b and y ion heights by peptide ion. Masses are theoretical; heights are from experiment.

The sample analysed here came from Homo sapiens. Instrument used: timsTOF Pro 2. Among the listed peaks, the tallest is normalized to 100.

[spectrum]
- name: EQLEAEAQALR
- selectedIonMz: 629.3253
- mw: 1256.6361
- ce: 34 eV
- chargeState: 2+
peak_mz   Intensity ion
371.193   100       b3
487.299   72        y4
558.336   48        y5
687.378   60        y6
758.416   90        y7
887.458   71        y8
1000.542  66        y9

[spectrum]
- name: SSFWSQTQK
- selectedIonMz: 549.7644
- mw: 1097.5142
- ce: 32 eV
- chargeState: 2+
peak_mz   Intensity ion
275.171   45        y2
376.219   70        y3
504.278   87        y4
591.310   95        y5
777.389   100       y6
924.457   43        y7
1011.489  36        y8

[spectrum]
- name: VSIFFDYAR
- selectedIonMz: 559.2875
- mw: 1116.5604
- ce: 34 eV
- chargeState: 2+
peak_mz   Intensity ion
246.156   46        y2
409.219   57        y3
447.260   47        b4
524.246   41        y4
671.315   100       y5
818.383   56        y6
931.467   20        y7
1018.499  58        y8

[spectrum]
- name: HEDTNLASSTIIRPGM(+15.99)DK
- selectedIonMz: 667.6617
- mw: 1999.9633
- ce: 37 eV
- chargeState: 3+
peak_mz   Intensity ion
391.177   100       b7^2
416.721   61        y7^2
483.183   55        b4
563.249   75        y5
597.226   43        b5
610.819   57        y11^2
646.337   71        y12^2
702.879   90        y13^2
710.310   58        b6
719.868   40        b13^2
781.348   67        b7
832.435   19        y7
867.938   58        y16^2
868.380   56        b8
870.423   43        b16^2
932.459   67        y17^2
945.519   25        y8
955.412   64        b9
1133.598  24        y10
1220.630  20        y11
1291.667  16        y12
1592.803  7         b15

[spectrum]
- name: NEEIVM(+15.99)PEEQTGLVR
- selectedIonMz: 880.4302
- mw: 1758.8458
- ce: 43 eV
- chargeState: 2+
peak_mz   Intensity ion
244.093   49        b2
373.135   71        b3
444.293   81        y4
486.219   87        b4
545.341   31        y5
585.288   91        b5
673.399   40        y6
732.323   69        b6
802.442   66        y7
931.484   24        y8
958.419   23        b8
1028.537  100       y9
1175.573  53        y10
1274.641  36        y11
1387.725  48        y12

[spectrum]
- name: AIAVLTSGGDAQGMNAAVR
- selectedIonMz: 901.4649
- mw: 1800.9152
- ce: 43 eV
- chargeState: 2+
peak_mz   Intensity ion
256.166   87        b3
345.224   39        y3
355.234   28        b4
468.318   27        b5
530.305   45        y5
569.366   28        b6
718.366   28        y7
770.441   27        b9
846.425   35        y8
885.468   11        b10
917.462   19        y9
956.505   27        b11
1032.489  100       y10
1084.563  18        b12
1089.511  13        y11
1146.532  24        y12
1233.564  23        y13
1272.625  30        b14
1334.612  37        y14
1447.696  26        y15
1528.742  25        b17

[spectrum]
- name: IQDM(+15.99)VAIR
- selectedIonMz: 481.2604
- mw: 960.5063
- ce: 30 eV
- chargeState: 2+
peak_mz   Intensity ion
357.177   79        b3
359.240   46        y3
458.309   100       y4
605.344   35        y5
674.318   43        b6
720.371   24        y6
848.429   33        y7

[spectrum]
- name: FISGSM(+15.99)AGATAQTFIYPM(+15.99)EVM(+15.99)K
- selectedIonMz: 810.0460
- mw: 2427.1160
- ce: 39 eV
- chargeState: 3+
peak_mz   Intensity ion
522.259   80        y4
766.347   20        y6
767.339   100       b8
838.376   8         b9
929.411   72        y7
1010.461  56        b11
1042.495  22        y8
1138.520  8         b12
1189.563  50        y9
1239.567  19        b13

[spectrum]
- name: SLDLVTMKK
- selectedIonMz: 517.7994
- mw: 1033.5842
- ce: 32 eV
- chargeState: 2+
peak_mz   Intensity ion
275.208   41        y2
316.150   31        b3
406.248   27        y3
429.234   23        b4
507.296   53        y4
528.303   28        b5
606.364   51        y5
719.448   51        y6
760.391   28        b7
834.475   100       y7
888.486   14        b8
947.559   21        y8

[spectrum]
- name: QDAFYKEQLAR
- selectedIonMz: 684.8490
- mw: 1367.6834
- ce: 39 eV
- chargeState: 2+
peak_mz   Intensity ion
244.093   76        b2
315.130   78        b3
462.198   57        b4
487.299   54        y4
616.341   87        y5
625.262   48        b5
744.436   62        y6
753.357   53        b6
882.399   33        b7
907.500   90        y7
1054.568  100       y8
1123.542  33        b9
1125.605  42        y9
1240.632  88        y10

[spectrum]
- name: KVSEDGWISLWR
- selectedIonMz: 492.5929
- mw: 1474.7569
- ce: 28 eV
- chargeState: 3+
peak_mz   Intensity ion
337.703   45        y5^2
361.198   47        y2
474.282   30        y3
559.272   33        b5
561.314   100       y4
616.294   46        b6
674.398   63        y5
802.373   57        b7

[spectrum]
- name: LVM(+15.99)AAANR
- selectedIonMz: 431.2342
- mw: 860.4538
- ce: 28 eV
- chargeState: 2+
peak_mz   Intensity ion
213.160   29        b2
289.162   30        y2
360.195   33        b3
360.199   23        y3
431.232   25        b4
431.236   24        y4
502.269   100       b5
502.273   32        y5
649.309   75        y6
748.377   30        y7

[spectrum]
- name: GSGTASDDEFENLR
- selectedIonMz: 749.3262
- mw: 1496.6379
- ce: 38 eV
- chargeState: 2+
peak_mz   Intensity ion
288.203   27        y2
303.130   48        b4
374.167   38        b5
402.246   22        y3
461.199   17        b6
531.289   24        y4
678.357   14        y5
807.400   46        y6
820.296   33        b9
922.427   55        y7
1037.453  22        y8
1124.485  100       y9
1195.523  14        y10
1296.570  28        y11
1353.592  37        y12